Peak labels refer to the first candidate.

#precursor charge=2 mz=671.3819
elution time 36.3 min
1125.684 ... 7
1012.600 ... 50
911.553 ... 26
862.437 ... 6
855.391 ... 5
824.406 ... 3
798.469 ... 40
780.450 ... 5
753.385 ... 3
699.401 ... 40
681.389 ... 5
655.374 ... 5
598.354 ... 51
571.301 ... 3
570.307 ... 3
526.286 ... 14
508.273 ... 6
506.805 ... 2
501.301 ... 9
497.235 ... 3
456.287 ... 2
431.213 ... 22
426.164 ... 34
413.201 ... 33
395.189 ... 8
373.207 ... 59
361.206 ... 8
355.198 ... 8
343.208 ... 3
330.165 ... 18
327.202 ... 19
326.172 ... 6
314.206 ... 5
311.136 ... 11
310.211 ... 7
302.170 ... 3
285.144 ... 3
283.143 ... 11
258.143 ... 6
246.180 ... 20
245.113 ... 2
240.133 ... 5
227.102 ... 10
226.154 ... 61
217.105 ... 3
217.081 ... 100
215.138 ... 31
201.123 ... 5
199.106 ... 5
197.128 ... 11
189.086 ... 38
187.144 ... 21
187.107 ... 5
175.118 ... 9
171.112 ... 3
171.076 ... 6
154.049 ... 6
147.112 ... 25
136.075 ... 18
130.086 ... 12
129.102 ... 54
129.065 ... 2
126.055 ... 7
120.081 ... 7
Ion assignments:
  129.102 y1-H2O
  130.086 y1-NH3
  147.112 y1
  171.112 TP-CO internal
  187.144 IT-CO internal
  189.086 a2
  197.128 IT-H2O internal
  199.106 TP internal
  201.123 VT internal
  215.138 IT internal
  217.081 b2
  226.154 PK internal
  227.102 PE internal
  258.143 y2-H2O
  302.170 a3
  314.206 TLV internal
  327.202 TPK internal
  330.165 b3
  355.198 y3-H2O
  373.207 y3
  413.201 b4-H2O
  431.213 b4
  501.301 y4
  506.805 y9^2+
  526.286 b5-H2O
  598.354 y5
  681.389 y6-H2O
  699.401 y6
  798.469 y7
  911.553 y8
  1012.600 y9
  1125.684 y10
Peptide call: SEITLVTPKPEK
Confidence in the match: confident, 99%
Matched intensity: 78%
Bond coverage: 9 of 11
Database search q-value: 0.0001
From protein: Coatomer subunit gamma-2 (Copg2, Q9QXK3)
Position in protein: 591-602
Taxon: Mus musculus
Stretches of unproven order: S1-E2, P10-E11

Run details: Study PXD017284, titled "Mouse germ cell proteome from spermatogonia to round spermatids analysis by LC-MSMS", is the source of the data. The analysed material came from Mus musculus. The sample: material: male germ cells; fraction: fraction 2. The peptides result from digestion with trypsin. Instrument: Q Exactive HF, HCD.